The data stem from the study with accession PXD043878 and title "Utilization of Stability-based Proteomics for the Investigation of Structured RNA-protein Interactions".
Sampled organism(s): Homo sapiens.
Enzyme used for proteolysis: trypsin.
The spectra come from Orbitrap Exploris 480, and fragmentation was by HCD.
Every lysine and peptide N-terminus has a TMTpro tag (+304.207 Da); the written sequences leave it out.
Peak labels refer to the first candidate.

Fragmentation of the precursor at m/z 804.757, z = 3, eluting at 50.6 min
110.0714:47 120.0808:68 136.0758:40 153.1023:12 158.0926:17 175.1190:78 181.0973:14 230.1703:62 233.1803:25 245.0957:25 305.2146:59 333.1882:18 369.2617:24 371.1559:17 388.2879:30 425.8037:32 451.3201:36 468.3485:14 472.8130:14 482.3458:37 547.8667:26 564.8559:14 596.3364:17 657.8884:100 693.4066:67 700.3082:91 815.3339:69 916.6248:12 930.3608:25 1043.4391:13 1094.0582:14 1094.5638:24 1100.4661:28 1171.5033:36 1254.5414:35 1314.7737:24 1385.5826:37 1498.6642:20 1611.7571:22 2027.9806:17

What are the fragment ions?
175.1190 y1, 333.1882 y3, 700.3082 y6, 815.3339 y7, 930.3608 y8, 1043.4391 y9, 1100.4661 y10, 1171.5033 y11, 369.2617 b1^2+, 425.8037 b2^2+, 482.3458 b3^2+, 547.8667 b4^2+, 158.0926 y1-NH3, 1254.5414 y12-CH4SO, 1385.5826 y13-CH4SO, 1498.6642 y14-CH4SO, 1611.7571 y15-CH4SO, 136.0758 Imm-Y, 305.2146 tag ion

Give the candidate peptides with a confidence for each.
KLLMM[Oxidation]AGIDDCYTSAR
Match confidence: 95%

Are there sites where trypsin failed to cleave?
1, namely after K1.

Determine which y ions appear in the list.
y1, y3, y6, y7, y8, y9, y10 and y11.

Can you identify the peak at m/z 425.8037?
The annotation at m/z 425.8037 is b2^2+, which stands for the first 2 residues (KL), charge 2+.

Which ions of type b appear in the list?
b1, b2, b3 and b4.